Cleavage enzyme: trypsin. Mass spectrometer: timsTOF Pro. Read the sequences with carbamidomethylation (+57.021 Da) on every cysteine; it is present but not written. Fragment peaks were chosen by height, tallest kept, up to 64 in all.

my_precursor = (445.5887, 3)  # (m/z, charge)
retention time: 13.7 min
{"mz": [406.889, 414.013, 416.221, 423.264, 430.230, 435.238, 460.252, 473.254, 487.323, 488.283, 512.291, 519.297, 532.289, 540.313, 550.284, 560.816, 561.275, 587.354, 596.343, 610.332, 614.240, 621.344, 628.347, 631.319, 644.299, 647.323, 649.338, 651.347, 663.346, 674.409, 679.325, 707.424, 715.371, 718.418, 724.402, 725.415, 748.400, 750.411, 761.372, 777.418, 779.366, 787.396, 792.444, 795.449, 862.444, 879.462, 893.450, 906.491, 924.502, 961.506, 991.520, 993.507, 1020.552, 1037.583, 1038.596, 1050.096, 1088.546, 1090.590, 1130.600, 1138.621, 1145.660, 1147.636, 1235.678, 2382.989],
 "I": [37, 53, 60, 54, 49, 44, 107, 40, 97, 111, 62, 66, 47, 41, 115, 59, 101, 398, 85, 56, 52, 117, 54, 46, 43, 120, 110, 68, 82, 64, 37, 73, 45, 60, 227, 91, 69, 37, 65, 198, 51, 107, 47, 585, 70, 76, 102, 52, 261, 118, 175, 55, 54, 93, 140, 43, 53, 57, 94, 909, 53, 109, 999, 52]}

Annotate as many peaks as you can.
m/z 488.283: y4
m/z 587.354: y5 +V
m/z 724.402: y6 +H
m/z 795.449: y7 +A
m/z 924.502: y8 +E
m/z 1037.583: y9 +L
m/z 519.297: y9++
m/z 1138.621: y10 +T
m/z 1235.678: y11 +P
m/z 540.313: b5
m/z 748.400: b7 +AH
m/z 961.506: b9 +VN
m/z 906.491: y8-H2O
m/z 1020.552: y9-NH3
m/z 560.816: y10-H2O++

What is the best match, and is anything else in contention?
VPTLEAHVNQVK
Assignment confidence: 99%